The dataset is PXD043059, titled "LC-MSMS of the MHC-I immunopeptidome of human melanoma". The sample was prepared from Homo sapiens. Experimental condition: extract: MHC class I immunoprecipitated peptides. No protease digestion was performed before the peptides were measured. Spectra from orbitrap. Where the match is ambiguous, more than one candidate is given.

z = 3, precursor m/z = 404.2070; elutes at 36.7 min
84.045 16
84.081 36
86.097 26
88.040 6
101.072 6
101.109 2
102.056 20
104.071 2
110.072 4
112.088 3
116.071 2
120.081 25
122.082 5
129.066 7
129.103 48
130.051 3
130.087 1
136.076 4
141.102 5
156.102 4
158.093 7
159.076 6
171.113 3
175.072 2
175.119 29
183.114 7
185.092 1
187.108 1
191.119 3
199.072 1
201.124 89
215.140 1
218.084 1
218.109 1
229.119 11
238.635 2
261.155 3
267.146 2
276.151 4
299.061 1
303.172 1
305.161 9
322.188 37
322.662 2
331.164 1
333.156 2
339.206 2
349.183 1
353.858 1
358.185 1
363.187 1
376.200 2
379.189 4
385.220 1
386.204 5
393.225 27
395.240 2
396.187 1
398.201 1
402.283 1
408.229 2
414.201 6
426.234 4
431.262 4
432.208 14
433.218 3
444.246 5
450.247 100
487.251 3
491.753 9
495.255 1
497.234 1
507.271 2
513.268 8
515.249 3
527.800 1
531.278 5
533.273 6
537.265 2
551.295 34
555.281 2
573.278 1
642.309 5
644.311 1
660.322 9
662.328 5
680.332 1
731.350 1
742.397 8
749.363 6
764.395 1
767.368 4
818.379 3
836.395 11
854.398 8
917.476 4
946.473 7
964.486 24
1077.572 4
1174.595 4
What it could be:
1. DIKSSETGAFR (99%)
Molecular formula: C51H83N15O19
Theoretical neutral mass: 1209.5990 Da
Precursor error: +0.2 ppm
Share of listed intensity explained: 76%
Cleavages seen: 9 of 10
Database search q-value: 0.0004
Protein: BRCA1-A complex subunit RAP80 (UIMC1, Q96RL1)
Protein positions: 640-650
Precursor neutral mass: 1209.599 Da
Residues whose order the peaks leave open: D1-I2
Annotated peaks: 84.045 -> imm E-H2O, 84.081 -> imm K-NH3, 86.097 -> imm L/I, 88.040 -> a1, 101.072 -> GA-CO internal, 101.109 -> imm K, 102.056 -> imm E, 112.088 -> imm R-NH3, 120.081 -> imm F, 129.066 -> GA internal, 158.093 -> y1-NH3, 159.076 -> TG internal, 175.072 -> SS internal, 175.119 -> y1, 201.124 -> a2, 229.119 -> b2, 267.146 -> y5-H2O 2+, 276.151 -> y5 2+, 305.161 -> y2-NH3, 322.188 -> y2, 339.206 -> b3-H2O, 376.200 -> y3-NH3, 393.225 -> y3, 398.201 -> p-H2O 3+, 426.234 -> b4-H2O, 432.208 -> KSSE internal, 433.218 -> y4-NH3, 444.246 -> b4, 450.247 -> y4, 491.753 -> y9 2+, 513.268 -> b5-H2O, 531.278 -> b5, 551.295 -> y5, 642.309 -> b6-H2O, 660.322 -> b6, 662.328 -> y6-H2O, 680.332 -> y6, 749.363 -> y7-H2O, 767.368 -> y7, 836.395 -> y8-H2O, 854.398 -> y8, 964.486 -> y9-H2O, 1077.572 -> y10-H2O